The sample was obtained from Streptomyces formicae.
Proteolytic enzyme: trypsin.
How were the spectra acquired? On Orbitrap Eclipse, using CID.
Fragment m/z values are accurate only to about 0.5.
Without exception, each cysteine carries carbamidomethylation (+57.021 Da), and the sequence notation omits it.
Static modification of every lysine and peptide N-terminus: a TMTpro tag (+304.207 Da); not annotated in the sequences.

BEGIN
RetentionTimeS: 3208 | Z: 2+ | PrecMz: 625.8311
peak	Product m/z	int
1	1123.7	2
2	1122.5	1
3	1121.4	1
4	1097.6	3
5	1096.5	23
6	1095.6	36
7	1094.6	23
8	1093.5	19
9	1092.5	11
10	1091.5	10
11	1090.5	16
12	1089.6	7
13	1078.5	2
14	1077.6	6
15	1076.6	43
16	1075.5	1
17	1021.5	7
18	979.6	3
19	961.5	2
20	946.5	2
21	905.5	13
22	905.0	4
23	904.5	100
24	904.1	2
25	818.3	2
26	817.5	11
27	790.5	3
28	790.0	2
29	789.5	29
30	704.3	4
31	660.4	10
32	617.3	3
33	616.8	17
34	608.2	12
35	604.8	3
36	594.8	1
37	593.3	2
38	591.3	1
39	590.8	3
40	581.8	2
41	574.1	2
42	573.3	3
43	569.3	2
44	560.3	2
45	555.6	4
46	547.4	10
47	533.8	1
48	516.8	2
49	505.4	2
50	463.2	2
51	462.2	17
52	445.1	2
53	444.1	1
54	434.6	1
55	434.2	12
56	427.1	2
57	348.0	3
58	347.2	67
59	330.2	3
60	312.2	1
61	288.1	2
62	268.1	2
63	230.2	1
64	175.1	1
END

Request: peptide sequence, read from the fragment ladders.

The 2+ precursor at m/z 625.8311 corresponds to a neutral mass of 1249.648 Da.

The y series is read from the C-terminus and starts from water plus a proton (19.018):
y 347.2: +328.2 = a stretch that the mass alone does not identify
y 462.2: +115.0 = D
y 704.3: +242.1 = a gap that may be E + L/I, or N + Q (this step gives no order)
y 817.5: +113.2 = L/I
From the last y ion up to MH+: 433.2 = E with the terminal +304.21

Starting from a proton (1.007), the b series reads from the N-terminus:
b1 434.2: +433.2 = E with the terminal +304.21
b2 547.4: +113.2 = L/I
b3 660.4: +113.0 = L/I
b4 789.5: +129.1 = E
b5 904.5: +115.0 = D
b6 961.5: +57.0 = G
b7 1076.6: +115.1 = D
The gap from the last b ion to the whole peptide (MH+, less water) is 156.0, which corresponds to R

Spectrum assigned to EILEDGDR (calc. 1249.647 Da). The steps do not tell L from I, so the letters chosen there are not shown by the ladders.

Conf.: confident, 99%
Ion assignments:
mz,ion
904.5,b(5)
347.2,y(3)
1076.6,b(7)
789.5,b(4)
616.8,prec-H2O(2+)
462.2,y(4)
434.2,b(1)
817.5,y(7)
547.4,b(2)
660.4,b(3)
1077.6,b(7) 13C
704.3,y(6)
573.3,y(5)-H2O
330.2,y(3)-NH3
445.1,y(4)-NH3
961.5,b(6)
463.2,y(4) 13C